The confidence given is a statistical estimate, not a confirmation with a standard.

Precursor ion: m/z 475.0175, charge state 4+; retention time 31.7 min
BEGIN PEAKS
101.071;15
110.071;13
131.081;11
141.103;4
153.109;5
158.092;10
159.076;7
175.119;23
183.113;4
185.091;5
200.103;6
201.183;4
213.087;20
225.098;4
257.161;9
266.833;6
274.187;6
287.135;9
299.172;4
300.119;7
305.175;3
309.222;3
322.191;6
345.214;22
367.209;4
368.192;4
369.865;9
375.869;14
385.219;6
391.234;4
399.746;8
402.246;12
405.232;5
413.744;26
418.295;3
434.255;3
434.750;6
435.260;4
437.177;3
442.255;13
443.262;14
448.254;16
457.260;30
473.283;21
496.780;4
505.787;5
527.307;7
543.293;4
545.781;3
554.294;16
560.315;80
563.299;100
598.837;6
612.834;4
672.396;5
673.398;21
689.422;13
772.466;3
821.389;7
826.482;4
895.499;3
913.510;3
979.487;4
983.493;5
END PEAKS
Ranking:
1. (+304.21)-LRDHSPDVLSAQVR (confidence 99%)
Mods: an iTRAQ 8-plex tag on the N-terminus; Mass error: -4.0 ppm; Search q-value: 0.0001; Precursor neutral mass: 1896.041 Da; Residues whose order the peaks leave open: R2-D3
Fragment annotation: 101.071 imm. Q, 110.071 imm. H, 131.081 internal SA-CO, 158.092 y1-NH3, 159.076 internal SA, 175.119 y1, 185.091 internal SP, 200.103 internal AQ, 213.087 internal PD, 225.098 internal HS, 257.161 y2-NH3, 274.187 y2, 287.135 internal SAQ, 299.172 internal AQV, 300.119 internal SPD, 305.175 b5(3+), 345.214 b3(2+), 375.869 b7(3+), 385.219 y3-NH3, 402.246 y3, 405.232 b4-NH3(2+), 413.744 b4(2+), 418.295 b1, 437.177 internal DHSP, 448.254 b5-H2O(2+), 457.260 b5(2+), 473.283 y4, 496.780 b6-H2O(2+), 505.787 b6(2+), 554.294 b7-H2O(2+), 560.315 y5, 563.299 b7(2+), 612.834 b8(2+), 672.396 b3-NH3, 673.398 y6, 689.422 b3, 772.466 y7, 826.482 b4, 895.499 b5-H2O, 913.510 b5

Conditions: The sample was taken from Capra hircus. Sample conditions: strain: Anhui white goat; material: ovary; itraq mix: prepubertal and pubertal ovaries. Peptides were generated by digestion with trypsin. Measured on Q Exactive HF.